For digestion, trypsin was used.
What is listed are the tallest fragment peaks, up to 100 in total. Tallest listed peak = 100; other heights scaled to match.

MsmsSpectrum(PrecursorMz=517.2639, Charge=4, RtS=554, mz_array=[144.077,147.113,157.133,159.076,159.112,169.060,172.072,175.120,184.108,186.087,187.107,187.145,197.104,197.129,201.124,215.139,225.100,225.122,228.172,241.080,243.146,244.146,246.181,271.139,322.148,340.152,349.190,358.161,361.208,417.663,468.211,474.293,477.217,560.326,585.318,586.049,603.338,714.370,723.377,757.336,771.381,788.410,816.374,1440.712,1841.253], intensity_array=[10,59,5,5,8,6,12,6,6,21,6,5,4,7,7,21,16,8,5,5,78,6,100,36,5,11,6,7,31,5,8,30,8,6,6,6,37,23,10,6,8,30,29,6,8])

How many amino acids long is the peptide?
18 amino acid residues.

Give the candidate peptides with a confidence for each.
(cam)-NVSHPSHYLSVGQEIDVK (fairly high, 90%)

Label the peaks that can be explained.
a1 at 144.077 | y1 at 147.113 | int VS-CO at 159.112 | b1 at 172.072 | int GQ at 186.087 | int VS at 187.107 | int SH-CO at 197.104 | int LS at 201.124 | int SH at 225.100 | y2-H2O at 228.172 | a2 at 243.146 | y2 at 246.181 | b2 at 271.139 | int SHP at 322.148 | int EID-H2O at 340.152 | int EID at 358.161 | y3 at 361.208 | y4 at 474.293 | b4-H2O at 477.217 | y5-H2O at 585.318 | y5 at 603.338 | y6-NH3 at 714.370 | y7-NH3 at 771.381 | y7 at 788.410 | b7 at 816.374